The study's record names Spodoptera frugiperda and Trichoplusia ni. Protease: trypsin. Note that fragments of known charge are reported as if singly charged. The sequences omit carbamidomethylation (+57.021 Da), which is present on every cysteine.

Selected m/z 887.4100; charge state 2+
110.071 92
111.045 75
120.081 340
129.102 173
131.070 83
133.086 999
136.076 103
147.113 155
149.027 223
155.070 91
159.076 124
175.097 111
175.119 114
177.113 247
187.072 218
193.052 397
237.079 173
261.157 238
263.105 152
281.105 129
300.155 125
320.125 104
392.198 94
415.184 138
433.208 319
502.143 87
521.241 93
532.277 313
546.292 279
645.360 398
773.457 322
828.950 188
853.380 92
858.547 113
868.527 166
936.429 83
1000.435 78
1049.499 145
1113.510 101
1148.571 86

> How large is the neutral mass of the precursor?
1772.805 Da, which is the difference m/z − 1.00728 multiplied by 2.

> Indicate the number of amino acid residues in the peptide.
The peptide has 15 residues.

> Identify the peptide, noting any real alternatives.
DAIDFVLM[+15.9949]NFAEMNK (confidence 99%)

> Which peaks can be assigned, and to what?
{"F immonium": 120.081, "y2": 261.157, "b2": 187.072, "y1-H2O": 129.102, "y1": 147.113, "b4": 415.184, "b3": 300.155, "a2": 159.076, "y9": 1113.510, "y3": 392.198, "y4": 521.241, "y7": 853.380, "y8-CH4SO": 936.429, "y8": 1000.435}